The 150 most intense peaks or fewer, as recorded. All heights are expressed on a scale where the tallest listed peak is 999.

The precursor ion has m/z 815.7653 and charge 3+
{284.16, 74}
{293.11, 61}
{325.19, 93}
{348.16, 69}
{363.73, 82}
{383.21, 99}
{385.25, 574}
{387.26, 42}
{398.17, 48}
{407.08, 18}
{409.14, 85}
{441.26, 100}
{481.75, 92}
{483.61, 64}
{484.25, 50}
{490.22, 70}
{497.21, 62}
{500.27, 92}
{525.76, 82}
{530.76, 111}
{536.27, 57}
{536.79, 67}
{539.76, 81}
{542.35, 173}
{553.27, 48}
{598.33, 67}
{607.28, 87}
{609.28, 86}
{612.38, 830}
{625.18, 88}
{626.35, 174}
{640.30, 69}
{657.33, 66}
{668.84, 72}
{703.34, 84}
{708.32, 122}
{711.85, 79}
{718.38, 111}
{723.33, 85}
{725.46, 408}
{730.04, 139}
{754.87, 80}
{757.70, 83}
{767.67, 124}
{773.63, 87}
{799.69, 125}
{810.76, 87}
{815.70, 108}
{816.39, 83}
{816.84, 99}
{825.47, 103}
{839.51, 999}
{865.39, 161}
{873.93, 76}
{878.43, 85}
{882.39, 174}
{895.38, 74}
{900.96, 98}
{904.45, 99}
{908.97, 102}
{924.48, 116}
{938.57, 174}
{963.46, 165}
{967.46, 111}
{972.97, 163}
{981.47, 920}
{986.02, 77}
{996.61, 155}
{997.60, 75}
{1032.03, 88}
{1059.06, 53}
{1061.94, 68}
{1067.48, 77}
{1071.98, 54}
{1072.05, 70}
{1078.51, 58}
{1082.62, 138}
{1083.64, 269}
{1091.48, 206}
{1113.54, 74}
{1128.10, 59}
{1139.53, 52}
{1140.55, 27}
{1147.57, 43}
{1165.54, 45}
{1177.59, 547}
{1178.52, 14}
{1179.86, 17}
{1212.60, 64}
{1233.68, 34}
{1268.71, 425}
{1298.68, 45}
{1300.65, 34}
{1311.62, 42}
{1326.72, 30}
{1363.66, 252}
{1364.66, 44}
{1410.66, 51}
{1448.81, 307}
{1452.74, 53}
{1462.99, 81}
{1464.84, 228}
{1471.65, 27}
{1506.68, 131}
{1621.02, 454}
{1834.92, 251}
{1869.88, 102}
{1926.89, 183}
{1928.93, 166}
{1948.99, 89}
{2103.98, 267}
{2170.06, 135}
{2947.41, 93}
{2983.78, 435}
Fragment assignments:
| m/z | ion |
|---|---|
| 325.19 | AGVP internal |
| 385.25 | y3 |
| 530.76 | b11-H2O²⁺ |
| 536.27 | b5 |
| 539.76 | b11²⁺ |
| 612.38 | y6 |
| 626.35 | y12-NH3²⁺ |
| 708.32 | b7 |
| 725.46 | y7 |
| 839.51 | y8 |
| 882.39 | b9 |
| 938.57 | y9 |
| 963.46 | b10-H2O |
| 972.97 | b20-NH3²⁺ |
| 981.47 | b10 |
| 1078.51 | b11 |
| 1082.62 | y11 |
| 1177.59 | b12 |
| 1268.71 | y12 |
| 1363.66 | b13 |
| 1364.66 | b13 isotope |
| 1464.84 | y14 |
Peptide call: VLGEHGDSSVPVWSGVNIAGVPLR
How sure: good
Mods: none; Formula: C109H173N31O33; Bonds covered: 12 of 23; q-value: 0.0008; Protein match: L-lactate dehydrogenase (Ldhal6b, Q8BVP2); Residues: 239-262

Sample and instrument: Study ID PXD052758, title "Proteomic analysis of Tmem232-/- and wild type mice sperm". Source species: Mus musculus. Experimental condition: material: sperm from caudal epididymis; time: 8 weeks old; multiplexed genotypes: Tmem232 knockout and wild type. The protease here was trypsin. Instrument = timsTOF Pro. Fragment peaks have been charge-reduced to 1+ wherever their charge could be determined.